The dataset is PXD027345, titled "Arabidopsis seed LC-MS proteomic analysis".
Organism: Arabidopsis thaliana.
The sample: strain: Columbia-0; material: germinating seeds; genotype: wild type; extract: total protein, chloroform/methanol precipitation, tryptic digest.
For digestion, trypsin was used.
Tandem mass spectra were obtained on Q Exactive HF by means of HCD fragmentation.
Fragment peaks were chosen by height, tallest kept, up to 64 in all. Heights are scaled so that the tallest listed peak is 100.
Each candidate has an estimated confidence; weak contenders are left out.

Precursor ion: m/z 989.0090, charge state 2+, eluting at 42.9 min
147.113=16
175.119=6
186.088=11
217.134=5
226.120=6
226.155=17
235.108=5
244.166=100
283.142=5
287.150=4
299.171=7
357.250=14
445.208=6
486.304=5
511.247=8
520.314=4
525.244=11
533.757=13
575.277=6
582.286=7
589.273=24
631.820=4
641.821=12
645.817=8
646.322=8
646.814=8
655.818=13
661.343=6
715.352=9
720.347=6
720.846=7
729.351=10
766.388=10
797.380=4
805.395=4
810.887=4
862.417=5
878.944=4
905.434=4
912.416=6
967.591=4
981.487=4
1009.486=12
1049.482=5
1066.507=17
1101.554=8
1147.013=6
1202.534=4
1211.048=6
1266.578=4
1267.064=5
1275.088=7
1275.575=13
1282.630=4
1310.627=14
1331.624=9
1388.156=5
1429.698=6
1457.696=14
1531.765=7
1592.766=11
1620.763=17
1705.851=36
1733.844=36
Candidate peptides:
  FRQTQGSGFGPFFYLPK (prob. 99%)
PTMs: none; Formula: C96H133N23O23; Precursor error: +4.5 ppm; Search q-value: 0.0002; Species: Arabidopsis thaliana; Neutral mass: 1976.003 Da
Fragment annotation: y1 at 147.113, y2 at 244.166, y3 at 357.250, y4 at 520.314, b5 at 661.343, b7 at 805.395, b8 at 862.417, b9 at 1009.486, b10 at 1066.507, b10++ at 533.757, b11++ at 582.286, b12 at 1310.627, b12++ at 655.818, b13 at 1457.696, b13++ at 729.351, b14 at 1620.763, b14++ at 810.887, b15 at 1733.844, y2-H2O at 226.155, b2-NH3 at 287.150, b10-NH3 at 1049.482, b10-NH3++ at 525.244, b12-H2O++ at 646.814, b13-H2O++ at 720.347, b13-NH3++ at 720.846, a9 at 981.487, a12 at 1282.630, a13 at 1429.698, a14 at 1592.766, a15 at 1705.851, internal QG at 186.088